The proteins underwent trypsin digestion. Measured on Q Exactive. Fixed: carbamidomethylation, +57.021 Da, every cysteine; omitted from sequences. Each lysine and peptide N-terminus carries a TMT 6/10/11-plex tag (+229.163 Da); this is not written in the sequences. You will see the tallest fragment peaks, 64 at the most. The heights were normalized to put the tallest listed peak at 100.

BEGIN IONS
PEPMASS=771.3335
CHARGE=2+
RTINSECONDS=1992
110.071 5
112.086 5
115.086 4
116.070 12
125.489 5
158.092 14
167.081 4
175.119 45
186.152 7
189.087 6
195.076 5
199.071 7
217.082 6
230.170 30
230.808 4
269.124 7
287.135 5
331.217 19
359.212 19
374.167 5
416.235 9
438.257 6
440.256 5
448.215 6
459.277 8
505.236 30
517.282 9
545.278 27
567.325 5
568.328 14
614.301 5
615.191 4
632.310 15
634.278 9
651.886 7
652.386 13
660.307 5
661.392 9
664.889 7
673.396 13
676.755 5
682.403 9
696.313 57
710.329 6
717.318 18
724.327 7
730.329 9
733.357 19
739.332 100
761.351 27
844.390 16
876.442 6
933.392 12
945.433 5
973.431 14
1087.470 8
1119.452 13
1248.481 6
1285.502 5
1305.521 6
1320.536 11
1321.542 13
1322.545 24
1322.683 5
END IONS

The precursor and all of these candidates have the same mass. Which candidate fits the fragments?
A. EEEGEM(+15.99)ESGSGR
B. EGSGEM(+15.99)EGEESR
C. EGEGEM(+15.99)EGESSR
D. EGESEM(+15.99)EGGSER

Answer: D
Matched b and y ions by option: 2 for A, 3 for B, 4 for C and 9 for D.

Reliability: 99%
Annotation: Imm-R-NH3 at 112.09; y1-NH3 at 158.09; y1 at 175.12; intact tag at 230.17; y2-NH3 at 287.14; a1 at 331.22; b1 at 359.21; y3-NH3 at 374.17; b2 at 416.24; y4 at 448.22; y5 at 505.24; a3 at 517.28; b3 at 545.28; b4-H2O at 614.30; b4 at 632.31; y6 at 634.28; y7-CH4SO at 717.32; a5 at 733.36; precursor-CH4SO++ at 739.33; b5 at 761.35; b6-CH4SO at 844.39; y9-CH4SO at 933.39; b7-CH4SO at 973.43; b9-CH4SO at 1087.47; y11-CH4SO at 1119.45